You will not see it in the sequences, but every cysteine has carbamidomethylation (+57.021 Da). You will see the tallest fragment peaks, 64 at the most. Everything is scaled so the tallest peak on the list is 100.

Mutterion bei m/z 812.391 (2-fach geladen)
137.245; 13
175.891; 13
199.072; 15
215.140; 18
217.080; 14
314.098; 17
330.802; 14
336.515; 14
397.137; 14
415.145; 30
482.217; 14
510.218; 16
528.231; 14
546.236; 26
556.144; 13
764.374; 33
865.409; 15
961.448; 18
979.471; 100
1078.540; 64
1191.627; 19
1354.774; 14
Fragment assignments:
199.07 → b2-H2O+
217.08 → b2+
314.10 → b3-H2O+
415.15 → b4-H2O+
528.23 → b5-H2O+
546.24 → b5+
764.37 → y8+
865.41 → y9+
961.45 → y11-H2O+
979.47 → y11+
1078.54 → y12+
1191.63 → y13+
Best hit: ESDTLVGGTPTSSTGSK
Assignment confidence: good
Mods: none; Bonds covered: 6 of 16; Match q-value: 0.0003; Source protein: LHC-related protein (LOC112291867, A9SHE3); Organism: Physcomitrium patens; Precursor neutral mass: 1622.767 Da

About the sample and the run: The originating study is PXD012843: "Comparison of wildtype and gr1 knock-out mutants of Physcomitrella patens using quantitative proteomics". The sample under study is from Physcomitrium patens. 15N metabolic labelling of protonema, mill homogenisation, SDS extraction, FASP tryptic digestion; nanoLC C18 50 cm gradient on Q Exactive Plus, positive mode, top-12 HCD data-dependent acquisition. Enzymatic digestion was performed using trypsin. Method used for fragmentation: HCD.